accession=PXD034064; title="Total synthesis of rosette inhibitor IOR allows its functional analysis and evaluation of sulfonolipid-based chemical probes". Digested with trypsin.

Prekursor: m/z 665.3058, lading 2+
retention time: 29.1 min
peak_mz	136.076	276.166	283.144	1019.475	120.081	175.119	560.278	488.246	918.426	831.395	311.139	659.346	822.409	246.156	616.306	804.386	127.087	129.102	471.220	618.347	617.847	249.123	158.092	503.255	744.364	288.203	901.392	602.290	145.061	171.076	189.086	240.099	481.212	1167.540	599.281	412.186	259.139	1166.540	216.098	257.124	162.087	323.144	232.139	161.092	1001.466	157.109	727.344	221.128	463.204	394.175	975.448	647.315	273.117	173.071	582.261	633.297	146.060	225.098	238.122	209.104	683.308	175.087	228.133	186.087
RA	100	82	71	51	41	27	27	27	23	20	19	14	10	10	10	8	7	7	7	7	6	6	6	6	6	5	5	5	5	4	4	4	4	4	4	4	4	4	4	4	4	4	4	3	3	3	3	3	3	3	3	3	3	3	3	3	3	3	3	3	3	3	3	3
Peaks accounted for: y1 at 175.119; y2 at 276.166; y4 at 488.246; y5 at 616.306; y6 at 744.364; y7 at 831.395; y8 at 918.426; y9 at 1019.475; y10 at 1166.540; b2 at 311.139; b3 at 412.186; y1-H2O at 157.109; y1-NH3 at 158.092; y2-NH3 at 259.139; y4-NH3 at 471.220; y5-NH3 at 599.281; y8-NH3 at 901.392; y9-H2O at 1001.466; b3-H2O at 394.175; b4-H2O at 481.212; a2 at 283.144; int(TS-CO) at 161.092; int(TS-H2O) at 171.076; int(TS) at 189.086; int(SQ) at 216.098; int(FT-CO) at 221.128; int(FT) at 249.123; int(QQ) at 257.124; Imm-F at 120.081; Imm-Y at 136.076; y10 M+1 at 1167.540
Peptide call: YFTSSQQPDTR (99%)
Elemental formula: C57H84N16O21
Calculated monoisotopic mass: 1328.5997 Da
Precursor mass error: -2.0 ppm
Bonds covered: 9 of 10
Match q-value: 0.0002
From protein: VWFA domain-containing protein (PTSG_03387, F2U521)
Protein's organism: Salpingoeca rosetta
Precursor neutral mass: 1328.597 Da
Stretches of unproven order: P8-D9